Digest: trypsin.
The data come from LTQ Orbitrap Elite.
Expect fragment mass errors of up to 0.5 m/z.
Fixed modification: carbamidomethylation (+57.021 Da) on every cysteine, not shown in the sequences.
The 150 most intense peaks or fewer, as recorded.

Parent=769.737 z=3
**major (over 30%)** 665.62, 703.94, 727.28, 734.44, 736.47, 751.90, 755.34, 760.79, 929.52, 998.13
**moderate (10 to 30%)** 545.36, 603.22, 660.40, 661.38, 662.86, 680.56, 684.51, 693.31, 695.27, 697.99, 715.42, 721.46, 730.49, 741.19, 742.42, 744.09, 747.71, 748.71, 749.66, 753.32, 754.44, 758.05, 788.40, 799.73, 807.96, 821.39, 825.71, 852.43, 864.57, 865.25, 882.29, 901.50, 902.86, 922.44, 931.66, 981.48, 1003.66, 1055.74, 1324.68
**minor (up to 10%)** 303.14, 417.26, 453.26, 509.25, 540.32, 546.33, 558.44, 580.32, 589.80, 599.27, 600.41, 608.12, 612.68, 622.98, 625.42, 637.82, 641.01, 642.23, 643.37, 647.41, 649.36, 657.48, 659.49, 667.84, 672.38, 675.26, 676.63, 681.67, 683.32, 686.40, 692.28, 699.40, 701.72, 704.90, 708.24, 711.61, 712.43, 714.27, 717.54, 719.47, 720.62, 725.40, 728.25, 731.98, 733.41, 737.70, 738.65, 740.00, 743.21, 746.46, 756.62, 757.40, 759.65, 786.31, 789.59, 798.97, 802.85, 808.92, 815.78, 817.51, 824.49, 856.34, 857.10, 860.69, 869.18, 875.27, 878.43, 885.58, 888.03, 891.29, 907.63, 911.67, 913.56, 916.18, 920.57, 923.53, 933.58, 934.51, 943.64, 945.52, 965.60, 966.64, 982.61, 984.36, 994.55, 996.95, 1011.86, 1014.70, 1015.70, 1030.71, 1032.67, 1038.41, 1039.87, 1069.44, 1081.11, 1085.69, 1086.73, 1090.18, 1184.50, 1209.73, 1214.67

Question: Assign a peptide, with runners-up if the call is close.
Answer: TPDHEIQGSKEALIQDLERK [very strong]

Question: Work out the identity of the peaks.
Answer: y2 at 303.14; y4 at 545.36; y4 isotope at 546.33; b5 at 580.32; y5 at 660.40; y17+++ at 665.62; b6 at 693.31; b13++ or y18+++ at 703.94; y12++ at 715.42; y19+++ at 736.47; y13++ at 744.09; b14++ at 760.79; y6 at 788.40; y6 isotope at 789.59; y14++ at 807.96; b7 at 821.39; y15++ at 864.57; b8 at 878.43; b16++ at 882.29; y7 at 901.50; y8 at 1014.70; b19++ at 1081.11; y9 at 1085.69; y9 isotope at 1086.73; y10 at 1214.67

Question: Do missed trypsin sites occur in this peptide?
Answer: The count is 2, after K10 and R19.